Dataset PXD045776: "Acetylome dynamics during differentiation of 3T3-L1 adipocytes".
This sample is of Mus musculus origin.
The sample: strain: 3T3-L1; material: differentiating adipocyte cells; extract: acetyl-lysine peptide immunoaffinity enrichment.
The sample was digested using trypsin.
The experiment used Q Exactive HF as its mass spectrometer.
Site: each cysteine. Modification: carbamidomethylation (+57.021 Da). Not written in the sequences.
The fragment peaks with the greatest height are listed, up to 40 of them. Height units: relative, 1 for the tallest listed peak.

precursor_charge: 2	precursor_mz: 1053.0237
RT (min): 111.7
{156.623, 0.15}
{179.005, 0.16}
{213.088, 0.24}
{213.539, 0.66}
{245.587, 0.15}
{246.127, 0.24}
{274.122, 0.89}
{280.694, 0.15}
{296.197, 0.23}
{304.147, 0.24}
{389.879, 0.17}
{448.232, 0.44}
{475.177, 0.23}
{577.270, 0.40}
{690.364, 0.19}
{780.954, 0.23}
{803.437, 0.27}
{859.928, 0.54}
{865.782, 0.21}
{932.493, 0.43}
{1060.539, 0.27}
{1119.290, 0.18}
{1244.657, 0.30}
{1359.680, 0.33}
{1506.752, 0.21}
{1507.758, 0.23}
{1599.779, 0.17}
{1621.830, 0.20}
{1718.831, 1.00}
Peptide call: LCLPDFDK[Propionyl]QELLECIR
Estimated confidence: probable, 90%
Alternative assignments: none in contention
Modifications: propionylation on K8
Chemical formula: C92H149N23O29S2
Calculated mass: 2104.0333 Da
Error: -0.2 ppm
Intensity explained: 65%
Cleavages seen: 11 of 15
Precursor neutral mass: 2104.033 Da
Order not shown by the fragments: L1-C2, P4-D5, C14-R16
Marked peaks: y3 at 448.232, y4 at 577.270, y5 at 690.364, y6 at 803.437, y7 at 932.493, y8 at 1060.539, y9 at 1244.657, y10 at 1359.680, y11 at 1506.752, y13 at 1718.831, y13++ at 859.928, b2 at 274.122, a2 at 246.127, int PDFD at 475.177, y11 isotope at 1507.758